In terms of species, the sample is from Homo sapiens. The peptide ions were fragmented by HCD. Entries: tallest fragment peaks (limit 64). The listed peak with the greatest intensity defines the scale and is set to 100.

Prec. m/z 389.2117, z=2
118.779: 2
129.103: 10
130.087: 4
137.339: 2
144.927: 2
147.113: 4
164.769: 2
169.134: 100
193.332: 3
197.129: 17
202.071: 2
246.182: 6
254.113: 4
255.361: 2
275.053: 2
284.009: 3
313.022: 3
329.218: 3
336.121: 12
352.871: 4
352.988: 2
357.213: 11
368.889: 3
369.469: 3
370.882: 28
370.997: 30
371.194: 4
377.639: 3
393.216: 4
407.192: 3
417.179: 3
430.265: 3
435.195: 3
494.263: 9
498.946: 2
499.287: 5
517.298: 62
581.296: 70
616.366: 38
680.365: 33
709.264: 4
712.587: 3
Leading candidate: PVSTM[Oxidation]VK [confident]
Mods: oxidation on M5; Formula: C33H60N8O11S; Monoisotopic mass: 776.4102 Da; Mass error: -1.8 ppm; Share of listed intensity explained: 76%; Bond coverage: 6 of 6
Marked peaks:
- 129.10: y1-H2O
- 130.09: y1-NH3
- 147.11: y1
- 169.13: a2
- 197.13: b2
- 246.18: y2
- 329.22: y3-CH4SO
- 336.12: int STM[Oxidation]
- 357.21: parent-CH4SO^2+
- 393.22: y3
- 430.27: y4-CH4SO
- 435.20: int VSTM[Oxidation]
- 494.26: y4
- 517.30: y5-CH4SO
- 581.30: y5
- 616.37: y6-CH4SO
- 680.37: y6